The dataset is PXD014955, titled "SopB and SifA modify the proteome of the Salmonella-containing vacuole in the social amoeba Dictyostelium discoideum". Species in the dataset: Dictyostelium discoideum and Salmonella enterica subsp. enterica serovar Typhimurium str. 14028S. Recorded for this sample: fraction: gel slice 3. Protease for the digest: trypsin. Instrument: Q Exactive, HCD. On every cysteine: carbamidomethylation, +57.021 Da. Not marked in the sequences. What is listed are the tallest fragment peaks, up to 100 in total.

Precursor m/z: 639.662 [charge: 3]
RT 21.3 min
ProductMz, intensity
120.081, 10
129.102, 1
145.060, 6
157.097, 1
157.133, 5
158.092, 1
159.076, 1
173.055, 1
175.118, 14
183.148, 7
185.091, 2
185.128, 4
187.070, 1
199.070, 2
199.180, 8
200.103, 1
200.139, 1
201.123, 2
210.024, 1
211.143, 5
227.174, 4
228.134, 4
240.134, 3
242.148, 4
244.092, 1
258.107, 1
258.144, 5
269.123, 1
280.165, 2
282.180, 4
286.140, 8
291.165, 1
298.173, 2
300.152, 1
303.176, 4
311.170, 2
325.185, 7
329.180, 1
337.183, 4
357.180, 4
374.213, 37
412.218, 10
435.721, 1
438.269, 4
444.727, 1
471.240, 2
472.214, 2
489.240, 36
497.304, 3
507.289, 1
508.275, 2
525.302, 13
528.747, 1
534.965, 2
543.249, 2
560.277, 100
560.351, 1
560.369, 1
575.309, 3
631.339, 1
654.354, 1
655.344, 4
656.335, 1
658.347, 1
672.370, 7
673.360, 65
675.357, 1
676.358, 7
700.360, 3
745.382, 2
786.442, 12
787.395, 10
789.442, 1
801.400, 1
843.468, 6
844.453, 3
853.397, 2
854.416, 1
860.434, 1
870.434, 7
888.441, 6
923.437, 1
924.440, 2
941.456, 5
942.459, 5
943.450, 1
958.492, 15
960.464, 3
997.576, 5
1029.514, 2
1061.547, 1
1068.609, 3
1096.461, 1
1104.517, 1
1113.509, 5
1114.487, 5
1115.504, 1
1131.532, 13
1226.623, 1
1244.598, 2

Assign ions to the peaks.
{"120.081": "imm(F)", "145.060": "internal N[Deamidated]G-CO", "157.097": "a2", "157.133": "internal IA-CO", "158.092": "y1-NH3", "159.076": "internal AN[Deamidated]-CO", "173.055": "internal N[Deamidated]G", "175.118": "y1", "183.148": "internal PL-CO", "185.091": "b2", "185.128": "internal IA", "187.070": "internal AN[Deamidated]", "199.180": "internal LI-CO", "200.103": "internal AQ", "200.139": "internal LN-CO", "211.143": "internal PL", "227.174": "internal LI", "228.134": "internal LN", "244.092": "internal AN[Deamidated]G", "258.107": "internal ADA", "280.165": "b3-H2O", "286.140": "internal N[Deamidated]GL", "298.173": "b3", "300.152": "internal IAD", "303.176": "y2", "325.185": "internal PLN", "337.183": "y6++", "374.213": "y3", "412.218": "b4", "438.269": "internal PLNL", "472.214": "y4-NH3", "489.240": "y4", "497.304": "a5", "507.289": "b5-H2O", "508.275": "b5-NH3", "525.302": "b5", "543.249": "y5-NH3", "560.277": "y5", "654.354": "b6-H2O", "655.344": "b6-NH3", "656.335": "y6-NH3", "672.370": "b6", "673.360": "y6", "700.360": "internal PLNLFD", "786.442": "y7", "787.395": "b7", "801.400": "y15-H2O++", "843.468": "y8", "870.434": "b8-H2O", "888.441": "b8", "942.459": "b9-NH3", "958.492": "y9", "1113.509": "b11-H2O", "1131.532": "b11"}

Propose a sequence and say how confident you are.
1. SPLNLFDTAN[Deamidated]GLIADAQR	0.98

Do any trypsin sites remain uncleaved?
No missed sites.

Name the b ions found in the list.
b2, b3, b4, b5, b6, b7, b8 and b11.

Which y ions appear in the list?
y1, y2, y3, y4, y5, y6, y7, y8 and y9.